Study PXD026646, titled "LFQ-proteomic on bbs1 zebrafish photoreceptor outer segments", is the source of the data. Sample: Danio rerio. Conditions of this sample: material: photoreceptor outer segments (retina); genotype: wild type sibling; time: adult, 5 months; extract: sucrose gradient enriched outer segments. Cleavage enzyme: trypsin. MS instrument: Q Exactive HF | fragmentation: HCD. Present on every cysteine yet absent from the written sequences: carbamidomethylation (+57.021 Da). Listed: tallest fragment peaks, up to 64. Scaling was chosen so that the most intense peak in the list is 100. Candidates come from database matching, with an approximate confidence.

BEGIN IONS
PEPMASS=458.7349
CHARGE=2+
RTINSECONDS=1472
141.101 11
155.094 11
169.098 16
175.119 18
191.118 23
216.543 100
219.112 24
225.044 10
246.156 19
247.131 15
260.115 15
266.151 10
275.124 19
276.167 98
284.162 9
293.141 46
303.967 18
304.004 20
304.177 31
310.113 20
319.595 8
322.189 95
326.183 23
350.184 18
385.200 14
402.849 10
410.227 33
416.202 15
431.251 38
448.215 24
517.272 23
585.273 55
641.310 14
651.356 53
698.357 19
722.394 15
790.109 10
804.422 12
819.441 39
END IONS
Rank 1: FAIHGDTR
Confidence: secure
Share of listed intensity explained: 43%
Bonds covered: 6 of 7
Source protein: Tubulin polymerization-promoting protein isoform X1 (tppp, A0AC58HI32)
Protein positions: 102-109
Protein's organism: Danio rerio
Stretches of unproven order: G5-D6
What each peak is: y2 at 276.167 | internal-AIH at 322.189 | y5 at 585.273 | y5 2+ at 293.141 | b2 at 219.112 | y4 at 448.215 | a2 at 191.118 | internal-HGD at 310.113 | y6 at 698.357 | y1 at 175.119 | b6 at 641.310 | y7 2+ at 385.200